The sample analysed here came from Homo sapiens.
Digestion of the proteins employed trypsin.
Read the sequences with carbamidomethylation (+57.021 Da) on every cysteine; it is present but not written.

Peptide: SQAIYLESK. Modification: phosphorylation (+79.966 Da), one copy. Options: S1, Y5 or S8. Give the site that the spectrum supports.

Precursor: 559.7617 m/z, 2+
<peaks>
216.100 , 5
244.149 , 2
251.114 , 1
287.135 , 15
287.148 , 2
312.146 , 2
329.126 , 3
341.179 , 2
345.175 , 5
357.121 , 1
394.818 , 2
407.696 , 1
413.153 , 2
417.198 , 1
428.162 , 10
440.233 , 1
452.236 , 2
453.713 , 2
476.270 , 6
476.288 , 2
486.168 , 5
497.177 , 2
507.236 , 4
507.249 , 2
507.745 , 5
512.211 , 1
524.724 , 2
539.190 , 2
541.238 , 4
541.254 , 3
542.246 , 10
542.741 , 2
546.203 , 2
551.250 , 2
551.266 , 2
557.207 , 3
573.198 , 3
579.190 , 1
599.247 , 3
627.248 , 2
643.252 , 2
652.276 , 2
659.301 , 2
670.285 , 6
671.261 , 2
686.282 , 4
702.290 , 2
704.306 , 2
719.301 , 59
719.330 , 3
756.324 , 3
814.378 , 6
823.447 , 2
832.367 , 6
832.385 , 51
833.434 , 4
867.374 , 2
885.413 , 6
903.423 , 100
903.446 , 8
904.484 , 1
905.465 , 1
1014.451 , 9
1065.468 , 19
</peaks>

The signal assigned to y4 at 476.270 and b5 at 643.252 is compatible with Y5 and not with S8. The ions y5 at 719.301, y6 at 832.385 and y7 at 903.423 fit Y5 and not S1. Localized to Y5: SQAIY(ph)LESK.

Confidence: 99%
Assignments: b2 at 216.100, b3 at 287.135, internal IY(ph)-CO at 329.126, y3-H2O at 345.175, internal IY(ph) at 357.121, y6-H2O²⁺ at 407.696, y4 at 476.270, internal Y(ph)LE at 486.168, y8-H2O²⁺ at 507.236, internal AIY(ph)L at 541.238, precursor-NH3²⁺ at 551.250, internal Y(ph)LES at 573.198, internal IY(ph)LE at 599.247, b5 at 643.252, y5 at 719.301, y6-H2O at 814.378, y6 at 832.385, b7-H2O at 867.374, y7-H2O at 885.413, y7 at 903.423, y8-NH3 at 1014.451